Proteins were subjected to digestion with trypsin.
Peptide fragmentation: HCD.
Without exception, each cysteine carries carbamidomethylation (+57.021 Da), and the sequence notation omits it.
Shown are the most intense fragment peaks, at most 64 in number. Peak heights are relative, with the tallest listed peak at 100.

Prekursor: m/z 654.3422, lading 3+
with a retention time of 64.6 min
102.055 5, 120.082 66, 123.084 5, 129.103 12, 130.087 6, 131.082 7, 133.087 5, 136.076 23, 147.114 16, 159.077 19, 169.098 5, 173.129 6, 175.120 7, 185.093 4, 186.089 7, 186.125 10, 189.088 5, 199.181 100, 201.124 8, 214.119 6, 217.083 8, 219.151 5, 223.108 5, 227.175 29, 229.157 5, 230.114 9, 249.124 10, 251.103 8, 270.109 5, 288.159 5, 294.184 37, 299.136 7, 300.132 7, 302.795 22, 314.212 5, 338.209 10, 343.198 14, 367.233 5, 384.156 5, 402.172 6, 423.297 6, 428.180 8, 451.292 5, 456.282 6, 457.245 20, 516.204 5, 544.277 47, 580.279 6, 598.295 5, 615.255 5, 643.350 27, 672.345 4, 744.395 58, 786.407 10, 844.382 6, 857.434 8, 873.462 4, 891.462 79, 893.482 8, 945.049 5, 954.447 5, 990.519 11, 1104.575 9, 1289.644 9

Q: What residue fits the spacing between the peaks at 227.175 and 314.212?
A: Gap 87.037: serine (S), residue mass 87.032.

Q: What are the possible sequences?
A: IISAASEGGANVFTVSYFK, very high, 99%

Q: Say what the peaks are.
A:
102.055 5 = imm E, 120.082 66 = imm F, 123.084 5 = none, 129.103 12 = y1-H2O, 130.087 6 = y1-NH3, 131.082 7 = int(SA-CO), 133.087 5 = none, 136.076 23 = imm Y, 147.114 16 = y1, 159.077 19 = int(SA), 169.098 5 = none, 173.129 6 = int(IS-CO), 175.120 7 = none, 185.093 4 = none, 186.089 7 = int(AN), 186.125 10 = int(NV-CO), 189.088 5 = int(SE-CO), 199.181 100 = a2, 201.124 8 = int(IS), 214.119 6 = int(NV), 217.083 8 = int(SE), 219.151 5 = none, 223.108 5 = int(SY-CO), 227.175 29 = b2, 229.157 5 = none, 230.114 9 = int(SAA), 249.124 10 = int(FT), 251.103 8 = int(SY), 270.109 5 = none, 288.159 5 = none, 294.184 37 = y2, 299.136 7 = none, 300.132 7 = int(GGAN), 302.795 22 = none, 314.212 5 = b3, 338.209 10 = none, 343.198 14 = int(ISAA), 367.233 5 = b4-H2O, 384.156 5 = none, 402.172 6 = none, 423.297 6 = none, 428.180 8 = none, 451.292 5 = none, 456.282 6 = b5, 457.245 20 = y3, 516.204 5 = none, 544.277 47 = y4, 580.279 6 = none, 598.295 5 = none, 615.255 5 = none, 643.350 27 = y5, 672.345 4 = b7, 744.395 58 = y6, 786.407 10 = b9, 844.382 6 = none, 857.434 8 = b10, 873.462 4 = y7-H2O, 891.462 79 = y7, 893.482 8 = none, 945.049 5 = none, 954.447 5 = b11-NH3, 990.519 11 = y8, 1104.575 9 = y9, 1289.644 9 = y12

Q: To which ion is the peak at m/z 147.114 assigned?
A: That peak, m/z 147.114, is y1: the last residue (K), charge 1+.

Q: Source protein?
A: Aspartate--tRNA ligase, cytoplasmic (Dars1, Q922B2, Mus musculus), residues 223 to 241; the same sequence is also encoded elsewhere (other genes: 1).

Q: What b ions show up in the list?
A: b2, b3, b5, b7, b9 and b10.

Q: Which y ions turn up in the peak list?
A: y1, y2, y3, y4, y5, y6, y7, y8, y9 and y12.